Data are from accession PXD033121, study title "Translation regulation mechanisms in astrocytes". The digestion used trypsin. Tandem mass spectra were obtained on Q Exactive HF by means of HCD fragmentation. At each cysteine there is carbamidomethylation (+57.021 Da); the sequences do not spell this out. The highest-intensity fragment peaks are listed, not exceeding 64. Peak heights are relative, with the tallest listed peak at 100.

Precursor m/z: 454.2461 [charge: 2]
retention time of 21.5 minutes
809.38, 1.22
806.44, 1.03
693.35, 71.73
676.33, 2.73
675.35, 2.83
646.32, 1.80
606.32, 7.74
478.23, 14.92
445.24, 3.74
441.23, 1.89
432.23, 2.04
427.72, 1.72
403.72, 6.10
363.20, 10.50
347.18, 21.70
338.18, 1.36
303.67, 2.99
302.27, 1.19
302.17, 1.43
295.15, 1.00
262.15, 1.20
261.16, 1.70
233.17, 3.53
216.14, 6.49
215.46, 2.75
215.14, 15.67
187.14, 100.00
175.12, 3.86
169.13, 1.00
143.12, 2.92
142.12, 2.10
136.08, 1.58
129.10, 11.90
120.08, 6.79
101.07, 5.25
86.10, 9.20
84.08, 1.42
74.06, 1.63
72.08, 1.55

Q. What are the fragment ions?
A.
ion	m/z
a1	74.06
immonium K-NH3	84.08
immonium L/I	86.10
y1	175.12
a2	187.14
b2	215.14
internal SK	216.14
y2	262.15
y5-NH3^2	295.15
b3	302.17
y5^2	303.67
y6-H2O^2	338.18
y6^2	347.18
y3	363.20
y7^2	403.72
parent-H2O^2	445.24
y4	478.23
y5	606.32
y6-H2O	675.35
y6-NH3	676.33
y6	693.35
y7	806.44

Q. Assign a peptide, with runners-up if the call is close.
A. TISKDTSR
Match confidence: very high
Alternatives: none in contention

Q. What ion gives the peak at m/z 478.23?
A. m/z: 478.23 | Ion: y4 | Description: the last 4 residues (DTSR), charge 1+

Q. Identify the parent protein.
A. Immunoglobulin heavy variable V8-12 (Ighv8-12, A0A0G2JDE1), residues 89 to 96.

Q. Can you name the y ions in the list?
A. y1, y2, y3, y4, y5, y6 and y7.

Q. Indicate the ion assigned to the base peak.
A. m/z 187.14 = a2; the first 2 residues (TI), charge 1+, minus CO.